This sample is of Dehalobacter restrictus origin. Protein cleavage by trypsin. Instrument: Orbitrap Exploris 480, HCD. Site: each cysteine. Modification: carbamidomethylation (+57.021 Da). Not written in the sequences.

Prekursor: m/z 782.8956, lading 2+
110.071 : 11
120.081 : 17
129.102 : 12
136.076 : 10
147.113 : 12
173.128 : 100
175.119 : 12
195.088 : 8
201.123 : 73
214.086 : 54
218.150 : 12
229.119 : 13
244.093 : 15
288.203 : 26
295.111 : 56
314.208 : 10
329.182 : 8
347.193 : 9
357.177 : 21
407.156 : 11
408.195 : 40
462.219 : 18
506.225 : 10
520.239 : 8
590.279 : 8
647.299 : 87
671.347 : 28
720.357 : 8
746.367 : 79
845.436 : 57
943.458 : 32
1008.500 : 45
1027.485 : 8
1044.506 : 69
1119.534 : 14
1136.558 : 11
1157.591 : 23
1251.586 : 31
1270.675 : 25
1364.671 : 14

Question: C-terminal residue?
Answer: Lysine (K).

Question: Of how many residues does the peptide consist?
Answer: Residue count: 14.

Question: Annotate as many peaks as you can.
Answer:
- 147.113: y1
- 218.150: y2
- 347.193: y3
- 462.219: y4
- 590.279: y5
- 647.299: y6
- 746.367: y7
- 845.436: y8
- 1008.500: y9
- 1136.558: y10
- 1251.586: y11
- 1364.671: y12
- 201.123: b2
- 314.208: b3
- 720.357: b6
- 129.102: y1-H2O
- 329.182: y3-H2O
- 1119.534: y10-NH3
- 173.128: a2
- 229.119: int(LD)
- 244.093: int(DQ)
- 357.177: int(LDQ)
- 407.156: int(DQY)
- 506.225: int(DQYV)
- 520.239: int(LDQY)
- 136.076: imm(Y)

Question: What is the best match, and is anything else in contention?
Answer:
1) SILDQYVVGQDEAK (confidence 99%)

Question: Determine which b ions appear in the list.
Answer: b2, b3 and b6.

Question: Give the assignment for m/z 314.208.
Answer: m/z: 314.208 | Ion: b3 | Description: the first 3 residues (SIL), charge 1+

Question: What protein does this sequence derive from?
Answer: ATP-dependent Clp protease ATP-binding subunit ClpX (clpX, A0A857DL16), residues 69 to 82.